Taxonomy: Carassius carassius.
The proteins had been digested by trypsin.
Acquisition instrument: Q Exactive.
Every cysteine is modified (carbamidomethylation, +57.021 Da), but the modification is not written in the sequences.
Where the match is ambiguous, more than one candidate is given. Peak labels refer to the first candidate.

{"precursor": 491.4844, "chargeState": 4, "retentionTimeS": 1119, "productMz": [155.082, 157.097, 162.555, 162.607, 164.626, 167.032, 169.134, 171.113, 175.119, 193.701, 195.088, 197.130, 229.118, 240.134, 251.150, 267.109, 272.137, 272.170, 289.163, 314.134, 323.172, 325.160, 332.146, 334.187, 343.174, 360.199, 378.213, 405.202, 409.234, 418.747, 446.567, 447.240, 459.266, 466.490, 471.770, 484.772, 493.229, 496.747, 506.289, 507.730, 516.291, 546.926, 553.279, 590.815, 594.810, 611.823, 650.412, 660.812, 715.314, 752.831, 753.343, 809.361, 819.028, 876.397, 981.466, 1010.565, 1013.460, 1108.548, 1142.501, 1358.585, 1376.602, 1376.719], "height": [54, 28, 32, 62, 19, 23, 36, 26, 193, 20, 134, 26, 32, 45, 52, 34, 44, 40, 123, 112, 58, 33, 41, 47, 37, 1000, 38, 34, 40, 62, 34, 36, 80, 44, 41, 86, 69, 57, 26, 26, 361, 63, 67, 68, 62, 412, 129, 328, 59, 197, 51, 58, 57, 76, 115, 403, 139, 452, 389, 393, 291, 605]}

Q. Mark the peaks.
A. 157.097 int. GV | 171.113 int. VA | 175.119 y1 | 195.088 b2 | 251.150 int. IH | 267.109 int. HE | 272.137 y2-NH3 | 289.163 y2 | 314.134 b3-H2O | 332.146 b3 | 343.174 y3-NH3 | 360.199 y3 | 459.266 y4 | 516.291 y5 | 715.314 b13-H2O++ | 752.831 b14++ | 876.397 b8 | 1013.460 b9 | 1142.501 b10 | 1358.585 b12-H2O | 1376.602 b12

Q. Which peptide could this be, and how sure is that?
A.
  GHHETSNIHEFSAGVANR 99%

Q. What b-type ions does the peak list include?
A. b2, b3, b8, b9, b10, b12 and b14.